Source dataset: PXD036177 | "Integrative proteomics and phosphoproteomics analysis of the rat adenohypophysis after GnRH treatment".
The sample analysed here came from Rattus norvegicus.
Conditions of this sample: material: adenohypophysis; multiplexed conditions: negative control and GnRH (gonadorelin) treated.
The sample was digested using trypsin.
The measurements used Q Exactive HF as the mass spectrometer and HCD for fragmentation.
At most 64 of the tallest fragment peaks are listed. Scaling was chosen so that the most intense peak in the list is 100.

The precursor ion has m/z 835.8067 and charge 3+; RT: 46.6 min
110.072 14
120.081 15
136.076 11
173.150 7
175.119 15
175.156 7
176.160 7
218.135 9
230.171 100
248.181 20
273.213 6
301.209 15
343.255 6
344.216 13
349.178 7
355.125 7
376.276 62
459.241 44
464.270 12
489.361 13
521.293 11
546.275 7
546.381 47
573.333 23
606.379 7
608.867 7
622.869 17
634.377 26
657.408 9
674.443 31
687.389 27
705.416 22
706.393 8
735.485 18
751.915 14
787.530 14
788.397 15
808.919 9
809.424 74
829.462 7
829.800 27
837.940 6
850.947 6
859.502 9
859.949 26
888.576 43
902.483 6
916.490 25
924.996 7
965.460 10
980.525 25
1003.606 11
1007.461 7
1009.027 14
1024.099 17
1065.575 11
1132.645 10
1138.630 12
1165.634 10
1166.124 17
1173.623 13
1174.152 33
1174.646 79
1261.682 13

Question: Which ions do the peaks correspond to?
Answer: cleaved tag = 230.171, b1 = 344.216, y1 = 376.276, b2 = 459.241, y2 = 489.361, b3 = 546.275, y3 = 546.381, b6 2+ = 573.333, b7 2+ = 622.869, y4-NH3 = 657.408, y4 = 674.443, b8 2+ = 687.389, b9 2+ = 751.915, y5 = 787.530, b5 = 788.397, b10 2+ = 809.424, parent-H2O 3+ = 829.800, b11-H2O 2+ = 850.947, y11 2+ = 859.502, b11 2+ = 859.949, y6 = 888.576, b12 2+ = 916.490, b13 2+ = 980.525, y7 = 1003.606, b14 2+ = 1009.027, y14 2+ = 1024.099, b15 2+ = 1065.575, y8 = 1132.645, y9 = 1261.682

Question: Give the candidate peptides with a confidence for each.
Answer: (tmt)-NDSLEK(tmt)VEEDTLQGLK(tmt) [99%]

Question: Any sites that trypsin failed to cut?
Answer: 1; cleavage was missed after K6.

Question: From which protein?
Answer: Very long-chain specific acyl-CoA dehydrogenase, mitochondrial (Acadvl, P45953), residues 122 to 137.